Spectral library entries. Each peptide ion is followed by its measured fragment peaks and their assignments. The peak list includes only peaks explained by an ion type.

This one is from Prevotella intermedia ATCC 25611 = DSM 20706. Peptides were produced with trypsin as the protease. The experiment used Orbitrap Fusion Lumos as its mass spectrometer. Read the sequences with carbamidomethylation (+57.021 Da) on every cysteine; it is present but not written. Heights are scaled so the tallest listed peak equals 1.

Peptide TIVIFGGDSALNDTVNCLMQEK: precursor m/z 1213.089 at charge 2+
    314.207:1.000 = b3
    215.139:0.943 = b2
    187.144:0.435 = a2
    922.411:0.361 = y7
    1351.592:0.323 = y11
    1122.524:0.260 = y9
    535.255:0.225 = y4
    808.367:0.207 = y6
    377.146:0.172 = int(FGGD)
    1851.809:0.169 = y17
    213.160:0.166 = int(IV)
    427.291:0.156 = b4
    1464.677:0.155 = y12
    1237.552:0.146 = y10
    1021.479:0.130 = y8
    648.340:0.123 = y5
    404.214:0.117 = y3
    1535.714:0.114 = y13
    1622.745:0.110 = y14
    386.204:0.108 = y3-H2O
    185.165:0.090 = int(IV-CO)
    1334.562:0.089 = y11-NH3
    1998.872:0.088 = y18
    387.188:0.080 = y3-NH3
    399.297:0.077 = a4
    258.145:0.075 = y2-H2O
    276.155:0.074 = y2
    388.167:0.072 = int(NCL)
    120.081:0.070 = F immonium
    296.197:0.060 = b3-H2O
    905.393:0.053 = y7-NH3
Reliability: 99%

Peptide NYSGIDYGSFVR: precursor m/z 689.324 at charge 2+
    250.119:1.000 = a2
    1100.537:0.862 = y10
    136.076:0.744 = Y immonium
    728.374:0.582 = y6
    843.401:0.495 = y7
    1014.509:0.408 = y9 13C
    1013.506:0.406 = y9
    278.114:0.393 = b2
    120.081:0.362 = F immonium
    565.311:0.202 = y5
    233.092:0.195 = int(YS-H2O)
    261.087:0.144 = b2-NH3
    175.119:0.141 = y1
    956.485:0.123 = y8
    365.146:0.080 = b3
    1082.532:0.068 = y10-H2O
    347.134:0.059 = b3-H2O
    404.157:0.058 = b4-H2O
    251.103:0.056 = int(YS)
Reliability: 99%

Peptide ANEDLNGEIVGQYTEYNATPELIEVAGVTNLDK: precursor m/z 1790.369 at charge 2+
    1497.818:1.000 = y14
    817.442:0.731 = y8
    746.405:0.707 = y7
    1045.553:0.540 = y10
    590.315:0.525 = y5
    916.511:0.358 = y9
    826.324:0.303 = b8-NH3
    843.349:0.236 = b8
    1158.639:0.229 = y11
    956.433:0.214 = b9
    939.409:0.198 = b9-NH3
    1598.866:0.187 = y15
    1271.721:0.154 = y12
    489.267:0.150 = y4
    1055.503:0.149 = b10
    640.258:0.146 = b6-NH3
    430.157:0.138 = b4
    1669.901:0.131 = y16
    689.383:0.121 = y6
    1783.942:0.119 = y17
    414.198:0.116 = int(LNGE)
    543.241:0.115 = b5
    825.340:0.112 = b8-H2O
    582.314:0.107 = int(PELIE)
    681.382:0.100 = int(PELIEV)
    697.280:0.096 = b7-NH3
    1038.477:0.096 = b10-NH3
    262.140:0.091 = y2
    938.419:0.091 = b9-H2O
    375.223:0.091 = y3
    301.115:0.089 = int(NGE)
    186.087:0.089 = b2
    714.306:0.086 = b7
    216.098:0.081 = int(TN)
Reliability: 99%